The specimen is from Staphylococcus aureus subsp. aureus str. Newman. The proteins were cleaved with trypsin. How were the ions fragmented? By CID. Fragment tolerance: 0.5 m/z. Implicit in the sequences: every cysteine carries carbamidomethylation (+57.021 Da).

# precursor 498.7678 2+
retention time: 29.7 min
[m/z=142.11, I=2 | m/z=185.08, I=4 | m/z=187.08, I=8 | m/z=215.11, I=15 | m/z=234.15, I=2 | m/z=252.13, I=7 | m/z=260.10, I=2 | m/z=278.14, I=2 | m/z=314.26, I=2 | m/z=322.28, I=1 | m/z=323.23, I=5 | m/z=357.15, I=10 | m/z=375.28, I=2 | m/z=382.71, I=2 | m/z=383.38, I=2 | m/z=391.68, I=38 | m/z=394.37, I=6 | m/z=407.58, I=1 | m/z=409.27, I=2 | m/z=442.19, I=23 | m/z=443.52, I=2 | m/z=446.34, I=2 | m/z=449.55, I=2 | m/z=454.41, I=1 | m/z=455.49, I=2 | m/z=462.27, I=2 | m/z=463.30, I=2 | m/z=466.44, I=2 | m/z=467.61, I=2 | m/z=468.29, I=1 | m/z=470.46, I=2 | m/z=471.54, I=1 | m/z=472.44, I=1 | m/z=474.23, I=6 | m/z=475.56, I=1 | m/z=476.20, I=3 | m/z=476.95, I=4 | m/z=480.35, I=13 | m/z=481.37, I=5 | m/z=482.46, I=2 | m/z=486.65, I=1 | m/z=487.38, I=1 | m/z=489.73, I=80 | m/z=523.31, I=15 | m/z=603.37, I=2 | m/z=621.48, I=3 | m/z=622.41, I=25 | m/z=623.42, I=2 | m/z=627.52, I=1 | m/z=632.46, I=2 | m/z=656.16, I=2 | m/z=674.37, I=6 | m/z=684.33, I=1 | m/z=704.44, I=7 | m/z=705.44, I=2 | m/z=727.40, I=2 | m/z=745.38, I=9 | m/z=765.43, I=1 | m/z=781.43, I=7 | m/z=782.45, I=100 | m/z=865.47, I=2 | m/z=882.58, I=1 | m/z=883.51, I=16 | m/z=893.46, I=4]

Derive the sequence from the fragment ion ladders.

For precursor m/z 498.7678 and charge 2+: neutral mass 995.521 Da.

y series, C-terminal residue first, counted from water plus a proton (19.018):
y ion 252.13: +233.11 = an open gap
y ion 323.23: +71.10 = A
y ion 394.37: +71.14 = A
y ion 523.31: +128.94 = E
y ion 622.41: +99.10 = V
y ion 782.45: +160.04 = C(+57.02)
y ion 883.51: +101.06 = T
Final y -> MH+: 113.02 = L/I

Reading the b ions from the N-terminus, with a proton (1.007) as the start:
b2 215.11: +214.10 = possibly D + V, or L/I + T
b3 375.28: +160.17 = C(+57.02)
b4 474.23: +98.95 = V
b5 603.37: +129.14 = E
b6 674.37: +71.00 = A
b7 745.38: +71.01 = A
Step from the final b ion to the whole peptide (MH+ - H2O): 233.14 = an open gap

Reading, N- to C-terminus: LTCVEAA[gap 233.11] (unresolved stretches are given as masses). Any L could be I.

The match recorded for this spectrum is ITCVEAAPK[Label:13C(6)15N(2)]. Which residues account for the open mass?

PK[Label:13C(6)15N(2)] weighs 233.162, for the gap of 233.11.
The peptide's calculated mass is 995.520 Da.

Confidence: very high, 99%
Peak identities:
- 187.08: a2
- 215.11: b2
- 252.13: y2
- 323.23: y3
- 357.15: b3-H2O
- 375.28: b3
- 382.71: y7-H2O++
- 391.68: y7++
- 394.37: y4
- 442.19: y8++
- 474.23: b4
- 489.73: p-H2O++
- 523.31: y5
- 603.37: b5
- 622.41: y6
- 623.42: y6 isotope
- 674.37: b6
- 745.38: b7
- 782.45: y7
- 883.51: y8